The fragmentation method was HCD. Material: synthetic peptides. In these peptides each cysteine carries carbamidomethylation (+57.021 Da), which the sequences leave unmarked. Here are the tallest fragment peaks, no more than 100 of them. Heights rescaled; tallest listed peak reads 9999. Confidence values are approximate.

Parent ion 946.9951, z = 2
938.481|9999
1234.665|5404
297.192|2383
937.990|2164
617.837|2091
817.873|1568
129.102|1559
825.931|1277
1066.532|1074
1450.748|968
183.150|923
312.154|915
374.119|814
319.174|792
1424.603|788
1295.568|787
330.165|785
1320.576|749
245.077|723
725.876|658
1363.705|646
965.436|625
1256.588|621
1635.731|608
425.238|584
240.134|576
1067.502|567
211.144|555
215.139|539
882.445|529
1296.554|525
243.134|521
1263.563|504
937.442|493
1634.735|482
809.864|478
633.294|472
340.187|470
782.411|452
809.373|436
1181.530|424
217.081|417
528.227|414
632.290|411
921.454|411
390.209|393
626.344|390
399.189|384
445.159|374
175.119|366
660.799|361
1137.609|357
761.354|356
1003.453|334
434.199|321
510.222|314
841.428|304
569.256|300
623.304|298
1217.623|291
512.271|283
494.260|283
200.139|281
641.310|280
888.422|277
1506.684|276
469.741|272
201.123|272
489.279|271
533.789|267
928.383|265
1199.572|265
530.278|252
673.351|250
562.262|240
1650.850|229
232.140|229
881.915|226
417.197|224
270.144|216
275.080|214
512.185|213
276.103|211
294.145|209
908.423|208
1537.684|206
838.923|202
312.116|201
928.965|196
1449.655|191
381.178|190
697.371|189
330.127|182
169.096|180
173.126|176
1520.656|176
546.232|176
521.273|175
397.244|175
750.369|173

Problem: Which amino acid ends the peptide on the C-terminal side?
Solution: R, arginine.

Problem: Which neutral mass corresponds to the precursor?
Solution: 1891.976 Da, calculated as (m/z − 1.00728) × 2.

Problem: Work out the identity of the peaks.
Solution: {"y1 +R": 175.12, "y3 +QS": 390.21, "y4 +V": 489.28, "y5 +H": 626.34, "y6 +A": 697.37, "y8 +GS": 841.43, "y9 +P": 938.48, "y9++": 469.74, "y10++ +K": 533.79, "y11 +A": 1137.61, "y12 +P": 1234.67, "y12++": 617.84, "y13 +E": 1363.71, "y14 +S": 1450.75, "y14++": 725.88, "y15++ +L": 782.41, "y16 +S": 1650.85, "y16++": 825.93, "b2 +EI": 243.13, "b3 +S": 330.17, "b5 +LS": 530.28, "y9-NH3": 921.45, "y12-NH3": 1217.62, "y13-H2O++": 673.35, "b3-H2O": 312.15, "b4-H2O": 425.24, "b5-H2O": 512.27, "b6-H2O": 641.31, "a2": 215.14, "p-H2O++": 937.99, "int(PA)": 169.10, "int(IS-CO)": 173.13, "int(AK)": 200.14, "int(IS)": 201.12, "int(SE)": 217.08, "int(PAK)": 297.19, "int(SLSE)": 417.20}

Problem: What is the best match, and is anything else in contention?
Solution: EISLSEPAKPGSAHVQSR
Assignment confidence: 0.99

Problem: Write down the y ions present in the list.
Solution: y1, y3, y4, y5, y6, y8, y9, y10, y11, y12, y13, y14, y15 and y16.